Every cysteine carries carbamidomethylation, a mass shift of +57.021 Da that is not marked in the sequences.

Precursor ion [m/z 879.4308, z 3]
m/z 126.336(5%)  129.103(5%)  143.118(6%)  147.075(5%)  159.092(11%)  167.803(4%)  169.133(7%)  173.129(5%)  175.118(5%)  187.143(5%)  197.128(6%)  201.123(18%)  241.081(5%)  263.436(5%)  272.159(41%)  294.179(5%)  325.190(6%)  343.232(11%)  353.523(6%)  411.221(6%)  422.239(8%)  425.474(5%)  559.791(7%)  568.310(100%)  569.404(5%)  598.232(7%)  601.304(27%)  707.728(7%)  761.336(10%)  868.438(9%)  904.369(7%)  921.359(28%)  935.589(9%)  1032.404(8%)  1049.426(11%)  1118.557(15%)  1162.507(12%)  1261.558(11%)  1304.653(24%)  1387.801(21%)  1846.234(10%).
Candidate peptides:
* RPVQSPPPCVWAVIQCCPSNQR	90%
Precursor mass error: +5.1 ppm
Intensity explained: 56%
Cleavages seen: 10 of 21
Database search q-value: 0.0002
Protein's organism: Apis mellifera
Observed mass: 2635.271 Da
Marked peaks:
immonium W: 159.09
internal PV-CO: 169.13
y(1)+: 175.12
internal PV: 197.13
b(10)++: 559.79
b(5)+: 568.31
y(5)+: 601.30
y(6)+: 761.34
y(7)+: 921.36
y(8)-NH3+: 1032.40
y(8)+: 1049.43
b(10)+: 1118.56
y(9)+: 1162.51
y(10)+: 1261.56
b(11)+: 1304.65

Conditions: Source species: Apis mellifera. Digested with trypsin. The measurements were made on Q Exactive.